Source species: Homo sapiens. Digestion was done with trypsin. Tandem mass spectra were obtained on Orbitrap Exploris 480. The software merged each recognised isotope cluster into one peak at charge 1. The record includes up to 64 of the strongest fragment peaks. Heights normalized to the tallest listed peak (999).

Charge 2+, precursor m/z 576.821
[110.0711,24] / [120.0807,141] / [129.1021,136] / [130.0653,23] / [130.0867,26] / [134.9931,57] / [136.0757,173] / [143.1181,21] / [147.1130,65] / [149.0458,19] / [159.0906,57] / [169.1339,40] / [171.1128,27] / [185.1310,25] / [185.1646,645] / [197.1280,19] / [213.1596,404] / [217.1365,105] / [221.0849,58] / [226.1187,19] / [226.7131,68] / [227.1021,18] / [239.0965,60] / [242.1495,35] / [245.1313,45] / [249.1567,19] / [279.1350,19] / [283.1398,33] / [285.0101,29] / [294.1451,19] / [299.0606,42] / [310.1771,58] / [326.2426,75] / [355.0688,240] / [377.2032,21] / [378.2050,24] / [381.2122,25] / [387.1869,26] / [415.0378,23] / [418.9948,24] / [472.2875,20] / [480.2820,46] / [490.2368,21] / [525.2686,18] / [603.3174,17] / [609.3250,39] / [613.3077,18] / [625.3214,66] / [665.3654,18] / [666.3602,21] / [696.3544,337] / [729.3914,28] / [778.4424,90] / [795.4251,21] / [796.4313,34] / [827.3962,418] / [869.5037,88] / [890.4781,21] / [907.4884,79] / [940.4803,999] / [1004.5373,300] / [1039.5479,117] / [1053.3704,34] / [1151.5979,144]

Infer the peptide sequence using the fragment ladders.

Neutral precursor mass: 1151.627 Da, from m/z 576.821 at charge 2+.

y series, C-terminal end first, starting from the mass of water plus a proton (19.018):
y1 147.1130: +128.0952 = K
y2 310.1771: +163.0641 = Y
y4 480.2820: +170.1049 = a gap, perhaps A + V, or G + L/I
y5 609.3250: +129.0430 = E
y6 696.3544: +87.0294 = S
y7 827.3962: +131.0418 = M
y8 940.4803: +113.0841 = L/I
y9 1039.5479: +99.0676 = V
What remains between the final y ion and the whole peptide (MH+)? 113.09 = L/I

With a proton (1.007) as the starting point, the b ladder from the N-terminus reads:
b2 213.1596: +212.1523 = a gap, perhaps L/I + V
b3 326.2426: +113.0830 = L/I

These steps get as far as LVLMSE{170.1049}YK, leaving the gaps open. Leu and Ile weigh the same, so both are written L.

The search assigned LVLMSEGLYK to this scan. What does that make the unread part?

170.1049 Da is GL, whose residues add up to 170.106.
Peptide mass: 1151.626 Da (calculated).

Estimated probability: 0.99
Fragment matches: y1 at 147.1130, y2 at 310.1771, y4 at 480.2820, y5 at 609.3250, y6 at 696.3544, y7 at 827.3962, y8 at 940.4803, y9 at 1039.5479, b2 at 213.1596, b3 at 326.2426, y1-H2O at 129.1021, y1-NH3 at 130.0867, a2 at 185.1646, internal GL-CO at 143.1181, internal GL at 171.1128, internal LM-CO at 217.1365, internal LM at 245.1313, internal SEGL at 387.1869, imm(Y) at 136.0757